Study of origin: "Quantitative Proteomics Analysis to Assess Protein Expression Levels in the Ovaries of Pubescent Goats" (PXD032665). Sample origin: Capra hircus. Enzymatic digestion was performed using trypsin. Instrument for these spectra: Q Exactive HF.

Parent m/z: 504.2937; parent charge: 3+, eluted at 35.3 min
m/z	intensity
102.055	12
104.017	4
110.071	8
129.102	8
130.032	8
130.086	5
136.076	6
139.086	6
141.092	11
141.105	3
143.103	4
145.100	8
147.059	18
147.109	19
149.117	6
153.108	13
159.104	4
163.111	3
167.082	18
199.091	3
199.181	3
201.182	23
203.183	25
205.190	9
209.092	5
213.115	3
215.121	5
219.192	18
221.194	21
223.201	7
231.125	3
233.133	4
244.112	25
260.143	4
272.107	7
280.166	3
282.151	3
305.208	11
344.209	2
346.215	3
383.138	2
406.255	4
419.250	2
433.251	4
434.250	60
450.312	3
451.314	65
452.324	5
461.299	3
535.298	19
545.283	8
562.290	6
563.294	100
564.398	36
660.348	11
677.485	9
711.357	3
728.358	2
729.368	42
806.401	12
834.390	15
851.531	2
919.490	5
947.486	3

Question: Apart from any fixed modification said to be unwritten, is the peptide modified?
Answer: Yes. Modification list: an iTRAQ 8-plex tag on the N-terminus, propionamide on C4 and an iTRAQ 8-plex tag on K7.

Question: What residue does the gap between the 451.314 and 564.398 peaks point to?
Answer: Delta = 113.084; match: leucine or isoleucine (L/I) (residue mass 113.084).

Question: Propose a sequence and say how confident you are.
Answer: (itraq8)-EEPC(pam)LLK(itraq8)
ID confidence: 90%

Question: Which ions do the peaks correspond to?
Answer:
| m/z | ion |
|---|---|
| 102.055 | imm. E |
| 244.112 | internal PC(pam)-CO |
| 272.107 | internal PC(pam) |
| 305.208 | intact tag |
| 406.255 | a1 |
| 434.250 | b1 |
| 451.314 | y1 |
| 535.298 | a2 |
| 545.283 | b2-H2O |
| 563.294 | b2 |
| 564.398 | y2 |
| 660.348 | b3 |
| 677.485 | y3 |
| 806.401 | a4 |
| 834.390 | b4 |
| 851.531 | y4 |
| 947.486 | b5 |